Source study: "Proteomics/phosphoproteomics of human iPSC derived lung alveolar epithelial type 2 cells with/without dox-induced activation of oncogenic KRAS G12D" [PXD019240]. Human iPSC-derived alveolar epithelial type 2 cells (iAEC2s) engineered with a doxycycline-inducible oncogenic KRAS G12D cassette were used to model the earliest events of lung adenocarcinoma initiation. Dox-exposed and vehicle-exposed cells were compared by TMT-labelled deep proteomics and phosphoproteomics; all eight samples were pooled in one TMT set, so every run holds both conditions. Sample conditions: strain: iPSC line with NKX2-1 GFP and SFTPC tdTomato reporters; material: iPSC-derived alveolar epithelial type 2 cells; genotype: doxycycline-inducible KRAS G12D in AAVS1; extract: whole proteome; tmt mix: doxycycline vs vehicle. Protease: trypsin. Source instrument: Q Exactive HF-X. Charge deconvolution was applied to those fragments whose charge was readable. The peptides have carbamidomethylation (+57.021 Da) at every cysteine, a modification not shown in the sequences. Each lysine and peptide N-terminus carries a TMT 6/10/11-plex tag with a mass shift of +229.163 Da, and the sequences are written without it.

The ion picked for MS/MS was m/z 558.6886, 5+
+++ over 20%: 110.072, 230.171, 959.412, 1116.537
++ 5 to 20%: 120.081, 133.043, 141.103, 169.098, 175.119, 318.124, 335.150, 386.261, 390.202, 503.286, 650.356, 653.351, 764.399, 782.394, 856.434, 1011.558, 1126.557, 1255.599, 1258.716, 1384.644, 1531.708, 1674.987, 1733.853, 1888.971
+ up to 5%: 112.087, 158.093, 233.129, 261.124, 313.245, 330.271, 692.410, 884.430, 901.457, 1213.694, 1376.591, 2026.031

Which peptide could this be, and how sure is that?
CLFNHKFEESMSEKCR
Probability correct: 0.99

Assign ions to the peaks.
- immonium H, 110.072
- immonium R-NH3, 112.087
- immonium F, 120.081
- immonium C(cam), 133.043
- y1-NH3, 158.093
- y1, 175.119
- whole tag, 230.171
- y2-NH3, 318.124
- y2, 335.150
- b1, 390.202
- b2, 503.286
- b3, 650.356
- y3, 692.410
- b4, 764.399
- b5-NH3, 884.430
- b5, 901.457
- y7, 1126.557
- y8, 1255.599
- b6, 1258.716
- y9, 1384.644
- y10, 1531.708
- y11, 1888.971
- y12, 2026.031

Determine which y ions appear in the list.
y1, y2, y3, y7, y8, y9, y10, y11 and y12.

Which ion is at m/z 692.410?
The identity of the m/z 692.410 peak is y3: the last 3 residues (KCR), charge 1+.

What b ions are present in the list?
b1, b2, b3, b4, b5 and b6.